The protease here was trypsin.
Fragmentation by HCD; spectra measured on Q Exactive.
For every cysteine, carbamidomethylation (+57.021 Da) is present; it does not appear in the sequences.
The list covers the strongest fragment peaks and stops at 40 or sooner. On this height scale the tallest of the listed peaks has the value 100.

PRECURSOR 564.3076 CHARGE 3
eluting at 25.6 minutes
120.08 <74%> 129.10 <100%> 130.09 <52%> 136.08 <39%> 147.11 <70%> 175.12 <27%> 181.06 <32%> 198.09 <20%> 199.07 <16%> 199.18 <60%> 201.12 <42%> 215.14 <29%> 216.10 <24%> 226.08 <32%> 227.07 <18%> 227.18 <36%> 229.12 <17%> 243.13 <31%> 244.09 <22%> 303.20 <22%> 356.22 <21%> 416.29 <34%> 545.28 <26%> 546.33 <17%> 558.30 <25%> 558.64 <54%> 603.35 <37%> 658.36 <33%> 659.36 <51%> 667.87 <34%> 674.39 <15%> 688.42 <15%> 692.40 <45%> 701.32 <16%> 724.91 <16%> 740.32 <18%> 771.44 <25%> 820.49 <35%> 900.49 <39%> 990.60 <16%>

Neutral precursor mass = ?
1689.901 Da, which is the difference m/z − 1.00728 multiplied by 3.

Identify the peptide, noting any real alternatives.
QDLENTGIKFELGVK (99%)

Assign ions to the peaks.
147.11 y1; 303.20 y3; 416.29 y4; 692.40 y6; 820.49 y7; 990.60 y9; 546.33 y10(2+); 603.35 y11(2+); 667.87 y12(2+); 244.09 b2; 129.10 y1-H2O; 130.09 y1-NH3; 674.39 y6-H2O; 226.08 b2-H2O; 227.07 b2-NH3; 740.32 b7-H2O; 216.10 a2; 558.30 precursor-H2O(3+); 201.12 int. DL-CO; 215.14 int. LE-CO; 229.12 int. DL; 243.13 int. LE; 120.08 immonium F

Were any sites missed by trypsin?
1: after K9.

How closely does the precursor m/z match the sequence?
The calculated m/z equals 564.3052; accordingly, the error equals +4.3 ppm.

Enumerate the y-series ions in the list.
y1, y3, y4, y6, y7, y9, y10, y11 and y12.